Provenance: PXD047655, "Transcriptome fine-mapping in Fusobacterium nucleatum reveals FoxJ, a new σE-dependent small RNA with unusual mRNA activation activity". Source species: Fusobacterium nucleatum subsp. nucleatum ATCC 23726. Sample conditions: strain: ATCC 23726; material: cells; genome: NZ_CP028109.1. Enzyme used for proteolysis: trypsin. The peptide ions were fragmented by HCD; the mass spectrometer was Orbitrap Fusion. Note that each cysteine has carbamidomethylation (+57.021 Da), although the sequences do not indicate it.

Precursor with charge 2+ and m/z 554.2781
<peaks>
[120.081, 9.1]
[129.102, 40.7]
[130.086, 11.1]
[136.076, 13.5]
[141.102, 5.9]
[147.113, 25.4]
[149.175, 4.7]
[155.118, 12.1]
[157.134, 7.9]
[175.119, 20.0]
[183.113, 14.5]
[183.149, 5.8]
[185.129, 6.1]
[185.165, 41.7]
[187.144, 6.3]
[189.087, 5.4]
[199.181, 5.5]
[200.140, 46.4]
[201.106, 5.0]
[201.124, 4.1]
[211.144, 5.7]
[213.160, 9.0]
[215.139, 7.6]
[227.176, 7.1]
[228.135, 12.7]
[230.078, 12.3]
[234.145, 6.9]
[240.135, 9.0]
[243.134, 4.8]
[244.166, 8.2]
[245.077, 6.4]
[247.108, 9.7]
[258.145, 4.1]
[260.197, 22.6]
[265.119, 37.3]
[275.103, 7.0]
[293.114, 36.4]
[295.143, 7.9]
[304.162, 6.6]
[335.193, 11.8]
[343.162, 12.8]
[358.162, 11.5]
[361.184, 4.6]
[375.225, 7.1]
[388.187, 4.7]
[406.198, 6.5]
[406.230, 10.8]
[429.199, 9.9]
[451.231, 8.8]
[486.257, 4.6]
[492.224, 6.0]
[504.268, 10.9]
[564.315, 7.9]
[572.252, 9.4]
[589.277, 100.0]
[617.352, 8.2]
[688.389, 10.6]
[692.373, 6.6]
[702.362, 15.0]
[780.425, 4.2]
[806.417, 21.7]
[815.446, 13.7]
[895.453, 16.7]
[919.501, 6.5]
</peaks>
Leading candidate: EYLIPMGER
Assignment confidence: secure
Other candidates: none found
PTMs: none
Calculated monoisotopic mass: 1106.5430 Da
Matched intensity: 34%
Protein: DNA-directed RNA polymerase subunit beta' (rpoC, Q8RHI7)
Residues: 1124-1132
Protein's organism: Fusobacterium nucleatum
Neutral mass: 1106.542 Da
Order taken from the database: E1-Y2
Ions assigned: 136.076: Y immonium; 175.119: y1; 265.119: a2; 275.103: b2-H2O; 293.114: b2; 295.143: y5 2+; 304.162: y2; 361.184: y3; 388.187: b3-H2O; 406.198: b3; 492.224: y4; 572.252: y5-NH3; 589.277: y5; 702.362: y6; 815.446: y7
Another precursor seems to contribute: NLGAEKDELAIEDLK [z=3] - 147.113: y1; 228.135: b2; 260.197: y2; 375.225: y3; 504.268: y4; 617.352: y5; 688.389: y6